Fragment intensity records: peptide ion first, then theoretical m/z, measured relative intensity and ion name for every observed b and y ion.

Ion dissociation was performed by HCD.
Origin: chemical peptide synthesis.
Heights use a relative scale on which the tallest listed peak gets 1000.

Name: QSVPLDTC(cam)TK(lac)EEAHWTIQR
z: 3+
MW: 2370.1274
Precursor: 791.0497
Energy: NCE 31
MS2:
[175.119, 739] [y1];
[216.098, 1000] [b2];
[303.178, 456] [y2];
[315.166, 918] [b3];
[352.198, 28] [y5++];
[412.219, 14] [b4];
[416.262, 226] [y3];
[420.727, 111] [y6++];
[456.246, 179] [y7++];
[517.309, 631] [y4];
[525.303, 21] [b5];
[585.289, 51] [y9++];
[685.347, 312] [y10++];
[703.389, 754] [y5];
[735.870, 108] [y11++];
[840.448, 345] [y6];
[901.408, 58] [b8];
[911.485, 391] [y7];
[1028.991, 59] [y16++];
[1040.527, 406] [y8];
[1169.570, 385] [y9];
[1369.686, 229] [y10];
[1470.734, 155] [y11]

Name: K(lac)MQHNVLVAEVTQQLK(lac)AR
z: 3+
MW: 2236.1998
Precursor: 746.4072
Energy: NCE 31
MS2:
[175.119, 1000] [y1];
[246.156, 124] [y2];
[299.144, 244] [b4++];
[405.700, 221] [b6++];
[446.272, 276] [y3];
[460.222, 26] [b3];
[462.242, 204] [b7++];
[511.776, 193] [b8++];
[547.295, 28] [b9++];
[559.356, 240] [y4];
[657.872, 11] [y11++];
[661.350, 12] [b11++];
[687.415, 252] [y5];
[711.324, 26] [b5];
[711.874, 92] [b12++];
[810.393, 181] [b6];
[815.473, 148] [y6];
[889.500, 154] [y15++];
[896.475, 20] [b15++];
[916.521, 247] [y7];
[923.477, 94] [b7];
[953.529, 46] [y16++];
[1015.589, 105] [y8];
[1022.545, 101] [b8];
[1093.582, 18] [b9];
[1144.632, 61] [y9];
[1215.669, 94] [y10];
[1222.625, 82] [b10];
[1314.738, 10] [y11];
[1422.741, 36] [b12]

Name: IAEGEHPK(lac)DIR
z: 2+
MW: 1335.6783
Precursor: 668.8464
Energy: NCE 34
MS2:
[175.119, 158] [y1];
[185.128, 139] [b2];
[288.203, 1000] [y2];
[314.171, 19] [b3];
[350.703, 23] [y5++];
[371.193, 19] [b4];
[403.230, 36] [y3];
[419.233, 93] [y6++];
[500.235, 27] [b5];
[512.265, 88] [y8++];
[525.249, 20] [b9++];
[576.786, 71] [y9++];
[603.346, 22] [y4];
[612.304, 152] [y10++];
[637.294, 174] [b6];
[700.399, 661] [y5];
[734.347, 6] [b7];
[837.458, 218] [y6];
[934.463, 19] [b8];
[966.500, 35] [y7];
[1023.522, 183] [y8];
[1049.490, 234] [b9];
[1152.564, 142] [y9];
[1162.574, 11] [b10];
[1223.601, 78] [y10]

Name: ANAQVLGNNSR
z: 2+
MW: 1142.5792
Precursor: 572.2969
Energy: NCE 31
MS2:
[175.119, 290] [y1];
[186.087, 570] [b2];
[257.124, 422] [b3];
[262.151, 95] [y2];
[330.675, 19] [y6++];
[376.194, 58] [y3];
[385.183, 200] [b4];
[479.757, 29] [y9++];
[490.237, 98] [y4];
[547.258, 857] [y5];
[660.342, 1000] [y6];
[759.411, 802] [y7];
[887.469, 203] [y8];
[958.506, 112] [y9]

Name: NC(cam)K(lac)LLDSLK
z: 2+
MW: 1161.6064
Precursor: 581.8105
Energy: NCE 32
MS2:
[147.113, 980] [y1];
[260.197, 322] [y2];
[288.174, 20] [y5++];
[347.229, 375] [y3];
[462.256, 463] [y4];
[575.340, 489] [y5];
[688.424, 1000] [y6];
[888.540, 223] [y7]

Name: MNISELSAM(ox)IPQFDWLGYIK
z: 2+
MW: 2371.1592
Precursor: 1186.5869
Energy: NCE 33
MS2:
[147.113, 891] [y1];
[260.197, 889] [y2];
[359.175, 60] [b3];
[423.260, 1000] [y3];
[899.466, 259] [y15++];
[1169.599, 76] [y9];
[1379.736, 72] [y11];
[1526.771, 185] [y12];
[1597.808, 204] [y13];
[1797.924, 120] [y15]

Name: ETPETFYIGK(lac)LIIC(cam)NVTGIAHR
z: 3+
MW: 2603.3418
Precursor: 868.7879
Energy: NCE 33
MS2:
[175.119, 596] [y1];
[231.098, 210] [b2];
[312.178, 171] [y2];
[328.150, 553] [b3];
[383.215, 508] [y3];
[553.320, 461] [y5];
[654.368, 1000] [y6];
[683.885, 466] [y12++];
[753.437, 229] [y7];
[867.480, 721] [y8];
[1139.107, 308] [y19++];
[1238.157, 142] [y21++]

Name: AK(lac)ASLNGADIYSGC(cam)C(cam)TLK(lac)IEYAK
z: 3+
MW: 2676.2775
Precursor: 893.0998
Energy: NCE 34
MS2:
[147.113, 546] [y1];
[218.150, 525] [y2];
[272.160, 852] [b2];
[329.182, 180] [b6++];
[343.198, 652] [b3];
[381.213, 675] [y3];
[430.230, 252] [b4];
[510.256, 956] [y4];
[543.314, 149] [b5];
[623.340, 979] [y5];
[657.357, 184] [b6];
[714.378, 333] [b7];
[823.456, 1000] [y6];
[900.442, 948] [b9];
[936.540, 515] [y7];
[1013.526, 169] [b10];
[1037.588, 365] [y8]

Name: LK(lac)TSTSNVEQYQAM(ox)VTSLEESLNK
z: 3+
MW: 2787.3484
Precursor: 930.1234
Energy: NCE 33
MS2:
[147.113, 506] [y1];
[261.156, 456] [y2];
[314.207, 691] [b2];
[374.240, 281] [y3];
[415.255, 361] [b3];
[461.272, 353] [y4];
[719.357, 335] [y6];
[804.410, 186] [b7];
[832.441, 209] [y7];
[903.478, 219] [b8];
[919.473, 448] [y8];
[1020.521, 1000] [y9];
[1119.589, 419] [y10];
[1266.625, 238] [y11];
[1337.662, 233] [y12]

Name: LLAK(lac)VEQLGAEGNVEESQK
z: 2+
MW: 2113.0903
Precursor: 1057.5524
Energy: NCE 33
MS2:
[147.113, 196] [y1];
[227.175, 1000] [b2];
[298.213, 381] [b3];
[362.203, 717] [y3];
[491.246, 535] [y4];
[498.329, 672] [b4];
[510.236, 83] [y9++];
[574.265, 96] [y11++];
[597.397, 294] [b5];
[620.289, 675] [y5];
[719.357, 285] [y6];
[726.440, 92] [b6];
[833.400, 114] [y7];
[890.421, 594] [y8];
[984.500, 249] [b18++];
[1019.464, 349] [y9];
[1090.501, 117] [y10];
[1260.607, 264] [y12]

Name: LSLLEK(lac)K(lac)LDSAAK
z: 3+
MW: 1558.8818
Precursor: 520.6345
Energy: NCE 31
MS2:
[145.097, 10] [y3++];
[147.113, 623] [y1];
[201.123, 627] [b2];
[218.150, 287] [y2];
[246.127, 20] [y5++];
[289.187, 90] [y3];
[314.207, 242] [b3];
[376.219, 288] [y4];
[402.727, 19] [y7++];
[427.292, 50] [b4];
[491.246, 584] [y5];
[502.785, 220] [y8++];
[535.329, 41] [b8++];
[556.334, 147] [b5];
[567.306, 36] [y9++];
[604.330, 1000] [y6];
[623.848, 80] [y10++];
[636.358, 7] [b10++];
[723.906, 20] [y12++];
[756.450, 171] [b6];
[804.446, 390] [y7];
[956.566, 61] [b7];
[1004.562, 37] [y8];
[1133.605, 83] [y9]

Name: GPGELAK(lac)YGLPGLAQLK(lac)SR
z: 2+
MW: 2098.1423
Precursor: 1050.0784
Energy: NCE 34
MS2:
[155.081, 71] [b2];
[175.119, 184] [y1];
[212.103, 93] [b3];
[262.151, 46] [y2];
[341.146, 114] [b4];
[454.230, 81] [b5];
[462.267, 30] [y3];
[525.267, 48] [b6];
[575.351, 39] [y4];
[703.410, 44] [y5];
[725.383, 42] [b7];
[774.447, 73] [y6];
[944.531, 38] [y16++];
[944.552, 38] [y8];
[1041.605, 1000] [y9];
[1154.689, 105] [y10];
[1211.711, 562] [y11];
[1374.774, 555] [y12];
[1574.890, 212] [y13];
[1645.927, 142] [y14];
[1759.011, 33] [y15]

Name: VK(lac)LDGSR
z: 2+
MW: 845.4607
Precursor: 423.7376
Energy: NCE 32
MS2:
[175.119, 59] [y1];
[262.151, 10] [y2];
[274.145, 10] [y5++];
[300.192, 331] [b2];
[319.172, 339] [y3];
[374.203, 173] [y6++];
[413.276, 22] [b3];
[434.199, 280] [y4];
[528.303, 7] [b4];
[547.283, 1000] [y5];
[672.356, 1] [b6];
[747.400, 337] [y6]

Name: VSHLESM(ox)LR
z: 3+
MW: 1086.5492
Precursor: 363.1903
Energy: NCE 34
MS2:
[175.119, 1000] [y1];
[187.108, 44] [b2];
[288.203, 338] [y2];
[324.167, 190] [b3];
[435.238, 72] [y3];
[451.232, 122] [y7++];
[522.270, 159] [y4];
[651.313, 157] [y5];
[764.397, 171] [y6]